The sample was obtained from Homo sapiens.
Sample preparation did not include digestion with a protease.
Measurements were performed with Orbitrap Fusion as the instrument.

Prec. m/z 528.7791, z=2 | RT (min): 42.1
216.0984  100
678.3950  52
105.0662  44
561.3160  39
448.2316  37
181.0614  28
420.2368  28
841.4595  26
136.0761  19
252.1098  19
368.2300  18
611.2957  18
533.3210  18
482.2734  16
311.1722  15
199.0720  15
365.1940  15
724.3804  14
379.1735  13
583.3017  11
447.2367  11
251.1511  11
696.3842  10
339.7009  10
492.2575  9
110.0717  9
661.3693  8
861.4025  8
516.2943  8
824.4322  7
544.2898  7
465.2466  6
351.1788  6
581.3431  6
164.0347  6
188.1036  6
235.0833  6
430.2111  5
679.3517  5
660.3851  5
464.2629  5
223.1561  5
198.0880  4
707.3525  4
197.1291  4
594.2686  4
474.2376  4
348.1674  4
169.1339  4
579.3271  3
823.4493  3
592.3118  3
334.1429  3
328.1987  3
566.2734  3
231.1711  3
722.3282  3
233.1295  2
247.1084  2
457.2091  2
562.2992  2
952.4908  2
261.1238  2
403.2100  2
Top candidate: SQYPVNHLV (0.99)
Calculated mass: 1055.5400 Da; Mass error: +3.5 ppm; Cleavages seen: 6 of 8; Protein: Epidermal growth factor receptor kinase substrate 8-like protein 1 (EPS8L1, Q8TE68); Precursor neutral mass: 1055.544 Da
Identified fragments: imm H at 110.07, imm Y at 136.08, internal-PV-CO at 169.13, a2 at 188.10, internal-PV at 197.13, b2-H2O at 198.09, b2-NH3 at 199.07, b2 at 216.10, internal-HL-CO at 223.16, y2 at 231.17, y4-NH3^2+ at 233.13, internal-HL at 251.15, internal-NH at 252.11, internal-YP at 261.12, internal-PVN at 311.17, y6^2+ at 339.70, internal-VNH at 351.18, internal-NHL at 365.19, y3 at 368.23, internal-PVNH at 448.23, y4-H2O at 464.26, y4-NH3 at 465.25, internal-YPVN at 474.24, y4 at 482.27, internal-PVNHL at 561.32, y5 at 581.34, y6-NH3 at 661.37, y6 at 678.40, y7-NH3 at 824.43, y7 at 841.46, y8-NH3 at 952.49